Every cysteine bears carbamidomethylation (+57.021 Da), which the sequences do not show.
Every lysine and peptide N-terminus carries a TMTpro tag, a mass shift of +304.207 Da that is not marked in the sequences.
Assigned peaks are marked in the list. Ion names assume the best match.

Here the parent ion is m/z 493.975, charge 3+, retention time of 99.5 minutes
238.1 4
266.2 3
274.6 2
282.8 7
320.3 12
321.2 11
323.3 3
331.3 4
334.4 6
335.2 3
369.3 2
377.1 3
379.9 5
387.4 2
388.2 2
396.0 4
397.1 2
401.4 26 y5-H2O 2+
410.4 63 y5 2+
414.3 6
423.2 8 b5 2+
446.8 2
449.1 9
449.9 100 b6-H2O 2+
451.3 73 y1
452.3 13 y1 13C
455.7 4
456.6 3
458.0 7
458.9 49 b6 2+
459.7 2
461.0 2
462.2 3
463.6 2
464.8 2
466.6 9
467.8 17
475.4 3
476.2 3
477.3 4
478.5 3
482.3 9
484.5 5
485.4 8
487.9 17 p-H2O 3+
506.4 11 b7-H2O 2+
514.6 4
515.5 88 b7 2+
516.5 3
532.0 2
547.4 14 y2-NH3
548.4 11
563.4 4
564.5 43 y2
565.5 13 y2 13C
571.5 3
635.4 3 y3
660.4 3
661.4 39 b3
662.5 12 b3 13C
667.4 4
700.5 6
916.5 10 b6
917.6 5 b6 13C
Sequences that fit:
1. NELPSAIK 95%
Modifications: only the fixed ones | Calculated monoisotopic mass: 1478.8954 Da | Explained intensity: 73% | Measured neutral mass: 1478.903 Da

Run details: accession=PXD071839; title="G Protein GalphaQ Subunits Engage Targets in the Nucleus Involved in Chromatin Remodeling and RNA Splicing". Sample origin: Homo sapiens. Biotin labeling (500 µM, 1 h), streptavidin pulldown, on-bead trypsin digestion, TMT10plex labeling, high-pH reversed-phase fractionation into 8 fractions; nano-LC C18 on Orbitrap Fusion with multinotch SPS-MS3; Proteome Discoverer 2.4. Recorded for this sample: strain: HEK293A; material: cells; extract: streptavidin pulldown of biotinylated proteins; multiplexed conditions: Galphaq(Q209L)-TurboID, Galphaq(wild type)-TurboID, TurboID-CaaX control. The digest was prepared with trypsin. Acquisition: CID on Orbitrap Fusion. Expect fragment mass errors of up to 0.5 m/z.